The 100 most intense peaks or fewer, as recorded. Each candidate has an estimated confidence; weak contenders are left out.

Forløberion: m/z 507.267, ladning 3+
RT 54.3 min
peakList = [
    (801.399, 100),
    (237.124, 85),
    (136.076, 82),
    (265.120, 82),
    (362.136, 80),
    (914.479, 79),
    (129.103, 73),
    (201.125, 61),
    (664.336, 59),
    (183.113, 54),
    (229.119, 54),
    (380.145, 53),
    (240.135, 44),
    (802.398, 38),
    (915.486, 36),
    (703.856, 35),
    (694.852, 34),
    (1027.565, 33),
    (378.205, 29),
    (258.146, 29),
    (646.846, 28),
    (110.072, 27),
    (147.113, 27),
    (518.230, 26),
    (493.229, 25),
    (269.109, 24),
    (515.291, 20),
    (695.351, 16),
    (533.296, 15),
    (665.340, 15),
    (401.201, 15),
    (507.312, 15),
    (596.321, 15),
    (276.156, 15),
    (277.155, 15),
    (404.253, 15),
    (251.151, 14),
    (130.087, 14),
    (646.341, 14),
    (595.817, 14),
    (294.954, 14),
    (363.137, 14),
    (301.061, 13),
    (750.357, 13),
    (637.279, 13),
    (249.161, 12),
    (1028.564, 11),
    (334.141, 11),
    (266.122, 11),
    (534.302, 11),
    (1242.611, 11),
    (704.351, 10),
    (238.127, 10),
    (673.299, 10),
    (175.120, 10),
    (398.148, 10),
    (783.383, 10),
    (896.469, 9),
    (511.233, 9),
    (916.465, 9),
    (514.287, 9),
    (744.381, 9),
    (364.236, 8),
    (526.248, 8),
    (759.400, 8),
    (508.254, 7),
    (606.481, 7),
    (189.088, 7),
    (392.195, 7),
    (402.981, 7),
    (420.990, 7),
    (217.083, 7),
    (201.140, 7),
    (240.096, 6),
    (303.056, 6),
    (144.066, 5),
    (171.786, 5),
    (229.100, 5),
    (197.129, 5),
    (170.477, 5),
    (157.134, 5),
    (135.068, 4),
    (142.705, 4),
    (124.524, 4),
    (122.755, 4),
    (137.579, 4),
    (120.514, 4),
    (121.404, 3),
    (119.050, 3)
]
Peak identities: [(110.072, "H immonium"), (129.103, "y1-H2O"), (130.087, "y1-NH3"), (136.076, "Y immonium"), (147.113, "y1"), (189.088, "int. DT-CO"), (201.125, "a2"), (217.083, "int. DT"), (229.119, "b2"), (237.124, "int. TY-CO"), (238.127, "int. TY-CO M+1"), (249.161, "int. YL-CO"), (251.151, "int. LH"), (258.146, "y2-H2O"), (265.120, "int. TY"), (266.122, "int. TY M+1"), (269.109, "int. HM"), (276.156, "y2"), (277.155, "int. YL"), (362.136, "int. DTY-H2O"), (363.137, "int. DTY-H2O M+1"), (364.236, "int. LLH"), (378.205, "int. TYL"), (380.145, "int. DTY"), (392.195, "y6-H2O^2"), (398.148, "int. HME"), (401.201, "y6^2"), (404.253, "y3"), (493.229, "b4"), (511.233, "int. LHME"), (514.287, "y8^2"), (518.230, "int. MEKE"), (526.248, "int. HMEK"), (533.296, "y4"), (534.302, "y4 M+1"), (595.817, "y9^2"), (596.321, "y9^2 M+1"), (646.341, "y10^2"), (664.336, "y5"), (665.340, "y5 M+1"), (694.852, "y11-H2O^2"), (695.351, "y11-H2O^2 M+1"), (703.856, "y11^2"), (783.383, "y6-H2O"), (801.399, "y6"), (802.398, "y6 M+1"), (896.469, "y7-H2O"), (914.479, "y7"), (915.486, "y7 M+1"), (1027.565, "y8"), (1028.564, "y8 M+1")]
Rank 1: IDTYLLHMEKEK - 99%
Molecular formula: C68H110N16O21S
Explained intensity: 79%
Backbone bonds with an ion: 11 of 11
Protein's organism: Homo sapiens

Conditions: Species: Homo sapiens. Ions fragmented via HCD.